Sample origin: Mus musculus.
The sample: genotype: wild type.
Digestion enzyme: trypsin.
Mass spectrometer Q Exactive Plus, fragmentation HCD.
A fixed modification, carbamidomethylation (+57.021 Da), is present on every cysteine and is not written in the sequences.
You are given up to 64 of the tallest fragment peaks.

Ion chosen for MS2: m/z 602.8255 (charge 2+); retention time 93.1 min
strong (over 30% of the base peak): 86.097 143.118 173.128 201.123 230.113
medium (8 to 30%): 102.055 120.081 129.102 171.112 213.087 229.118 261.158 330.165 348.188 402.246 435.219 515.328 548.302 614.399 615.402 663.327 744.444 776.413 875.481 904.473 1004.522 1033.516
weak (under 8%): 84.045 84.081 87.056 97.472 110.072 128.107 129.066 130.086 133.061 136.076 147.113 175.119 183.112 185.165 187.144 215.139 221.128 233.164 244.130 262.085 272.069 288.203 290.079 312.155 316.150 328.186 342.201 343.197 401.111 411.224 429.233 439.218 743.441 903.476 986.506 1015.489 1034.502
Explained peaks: 84.045 Imm-E-H2O, 84.081 Imm-K-NH3, 86.097 Imm-L/I, 87.056 Imm-N, 102.055 Imm-E, 129.102 y1-H2O, 130.086 y1-NH3, 147.113 y1, 173.128 a2, 183.112 b2-H2O, 201.123 b2, 229.118 int(EV), 244.130 y2-NH3, 261.158 y2, 312.155 b3-H2O, 316.150 int(N[+0.9840]LS), 328.186 int(VLN[+0.9840]), 330.165 b3, 342.201 int(LEV), 348.188 y3, 411.224 b4-H2O, 429.233 b4, 435.219 y4, 548.302 y5, 663.327 y6, 776.413 y7, 875.481 y8, 986.506 y9-H2O, 1004.522 y9
Plausible peptides: {"SLEVLN[+0.9840]LSSNK": 0.99}
Molecular formula: C51H89N13O20; Theoretical neutral mass: 1203.6347 Da; Error: +1.5 ppm; Share of listed intensity explained: 59%; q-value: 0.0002; From protein: Oligodendrocyte-myelin glycoprotein (Omg, Q63912); Position in protein: 147-157; Observed mass: 1203.636 Da